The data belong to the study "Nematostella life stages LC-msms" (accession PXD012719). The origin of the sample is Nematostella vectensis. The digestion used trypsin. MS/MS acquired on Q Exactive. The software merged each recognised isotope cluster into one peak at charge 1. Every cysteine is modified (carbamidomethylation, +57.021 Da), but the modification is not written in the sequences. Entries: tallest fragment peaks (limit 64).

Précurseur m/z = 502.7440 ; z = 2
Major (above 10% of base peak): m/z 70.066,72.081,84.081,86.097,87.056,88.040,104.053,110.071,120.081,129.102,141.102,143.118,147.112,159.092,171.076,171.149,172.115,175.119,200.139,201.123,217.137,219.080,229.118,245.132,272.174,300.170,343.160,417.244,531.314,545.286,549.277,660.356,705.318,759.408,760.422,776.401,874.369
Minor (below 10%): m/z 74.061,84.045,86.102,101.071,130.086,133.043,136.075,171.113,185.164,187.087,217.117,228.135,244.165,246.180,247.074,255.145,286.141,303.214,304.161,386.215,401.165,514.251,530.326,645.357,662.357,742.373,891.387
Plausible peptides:
* IWCCLPR	0.98
Monoisotopic mass: 1003.4732 Da; Precursor error: +0.3 ppm; Share of listed intensity explained: 25%; Cleavages seen: 5 of 6; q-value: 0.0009; Protein match: Calpain-6 (NEMVEDRAFT_v1g191580, A7SN59); Location: 506-512; Taxon: Nematostella vectensis; Observed mass: 1003.473 Da
Explained peaks:
- 86.097: imm L/I
- 705.318: y5
- 272.174: y2
- 175.119: y1
- 159.092: imm W
- 70.066: imm P
- 874.369: y6-NH3
- 300.170: b2
- 545.286: y4
- 255.145: y2-NH3
- 133.043: imm C(cam)
- 891.387: y6